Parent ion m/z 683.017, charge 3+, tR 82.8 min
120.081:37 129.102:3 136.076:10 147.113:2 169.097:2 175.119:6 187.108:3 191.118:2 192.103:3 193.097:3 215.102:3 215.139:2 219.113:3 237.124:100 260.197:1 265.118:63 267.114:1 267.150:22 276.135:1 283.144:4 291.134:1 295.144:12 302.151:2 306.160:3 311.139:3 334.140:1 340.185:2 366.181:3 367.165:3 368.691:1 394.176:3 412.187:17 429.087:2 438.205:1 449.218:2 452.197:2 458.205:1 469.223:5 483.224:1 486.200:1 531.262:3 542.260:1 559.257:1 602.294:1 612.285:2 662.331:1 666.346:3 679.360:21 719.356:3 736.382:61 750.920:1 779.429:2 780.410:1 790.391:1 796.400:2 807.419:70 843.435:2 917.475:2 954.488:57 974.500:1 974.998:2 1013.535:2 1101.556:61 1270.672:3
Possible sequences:
  VDFADTKGSISFINEYIK 0.90
PTMs: none
Cleavages seen: 8 of 17
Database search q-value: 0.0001
Organism: Dicentrarchus labrax
Neutral mass: 2046.029 Da
Residues the ladder does not order: V1-D2, A4-K7, G8-I10, S11-F12, N14-Y16
Assignments: immonium F (120.081), y1-18 (129.102), immonium Y (136.076), y1 (147.113), a2 (187.108), b2 (215.102), y2 (260.197), y5 (666.346), y6 (779.429), y15(2+) (843.435), y8 (1013.535), y11 (1270.672)
Probably mixed in: TYFFAGPIYMR, 2+, precursor 683.34. Ions: y1 (175.119), b2 (265.118), y2 (306.160), b3 (412.187), y3 (469.223), b4 (559.257), y5 (679.360), y6 (736.382), y7 (807.419), y8 (954.488), y9 (1101.556)

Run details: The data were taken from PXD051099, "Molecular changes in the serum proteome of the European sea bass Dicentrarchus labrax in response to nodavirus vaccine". Derived from Dicentrarchus labrax. Conditions of this sample: material: blood serum. The protease used was trypsin. Spectra were acquired on Orbitrap Exploris 480.